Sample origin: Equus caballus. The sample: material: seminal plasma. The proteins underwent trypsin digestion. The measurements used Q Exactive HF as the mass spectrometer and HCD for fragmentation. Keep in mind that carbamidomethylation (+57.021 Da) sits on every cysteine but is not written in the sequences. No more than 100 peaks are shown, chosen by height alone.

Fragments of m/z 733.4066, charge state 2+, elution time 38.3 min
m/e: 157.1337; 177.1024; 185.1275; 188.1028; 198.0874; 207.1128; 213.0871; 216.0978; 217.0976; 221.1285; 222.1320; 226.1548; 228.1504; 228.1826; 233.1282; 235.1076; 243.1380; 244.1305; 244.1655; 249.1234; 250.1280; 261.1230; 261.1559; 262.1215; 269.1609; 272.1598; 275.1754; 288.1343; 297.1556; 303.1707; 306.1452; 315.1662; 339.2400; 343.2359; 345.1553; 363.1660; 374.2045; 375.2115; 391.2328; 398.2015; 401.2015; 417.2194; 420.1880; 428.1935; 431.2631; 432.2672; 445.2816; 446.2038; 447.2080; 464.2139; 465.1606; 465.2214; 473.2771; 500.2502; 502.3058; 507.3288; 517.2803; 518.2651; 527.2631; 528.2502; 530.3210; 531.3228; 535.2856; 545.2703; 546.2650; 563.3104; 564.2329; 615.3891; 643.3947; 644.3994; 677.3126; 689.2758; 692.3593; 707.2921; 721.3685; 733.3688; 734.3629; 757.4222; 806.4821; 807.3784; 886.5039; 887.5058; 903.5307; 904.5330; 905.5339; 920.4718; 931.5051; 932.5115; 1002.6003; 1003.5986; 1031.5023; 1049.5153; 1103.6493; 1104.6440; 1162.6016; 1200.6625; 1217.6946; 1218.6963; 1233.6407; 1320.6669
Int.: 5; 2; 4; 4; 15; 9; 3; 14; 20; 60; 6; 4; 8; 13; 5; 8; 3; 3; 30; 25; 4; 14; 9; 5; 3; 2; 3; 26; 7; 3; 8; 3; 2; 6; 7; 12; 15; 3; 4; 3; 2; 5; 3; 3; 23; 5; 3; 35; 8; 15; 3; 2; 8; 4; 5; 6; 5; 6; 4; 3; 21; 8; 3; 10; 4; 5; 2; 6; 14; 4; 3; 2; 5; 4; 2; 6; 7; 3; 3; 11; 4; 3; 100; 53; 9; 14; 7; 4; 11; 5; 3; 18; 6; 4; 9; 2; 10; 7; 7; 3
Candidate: TFNTVPYIVGINK - 0.99
Mods: none | Molecular formula: C69H108N16O19 | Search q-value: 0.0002 | Observed mass: 1464.799 Da | Residues whose order the peaks leave open: T1-F2, Y7-V9, G10-I11, N12-K13
What each peak is:
188.10 internal-NT-CO
198.09 internal-NT-H2O
216.10 internal-NT
221.13 a2
222.13 a2 iso1
233.13 internal-PY-CO
244.13 y2-NH3
249.12 b2
250.13 b2 iso1
261.12 internal-PY
261.16 y2
262.12 internal-FN
297.16 internal-NTV-H2O
315.17 internal-NTV
345.16 b3-H2O
363.17 b3
431.26 y4
432.27 y4 iso1
446.20 b4-H2O
447.21 b4-H2O iso1
464.21 b4
465.22 b4 iso1
473.28 internal-VPYI
545.27 b5-H2O
806.48 y7
886.50 y8-NH3
887.51 y8-NH3 iso1
903.53 y8
904.53 y8 iso1
905.53 y8 iso2
1002.60 y9
1003.60 y9 iso1
1103.65 y10
1104.64 y10 iso1
1200.66 y11-NH3
1217.69 y11
1218.70 y11 iso1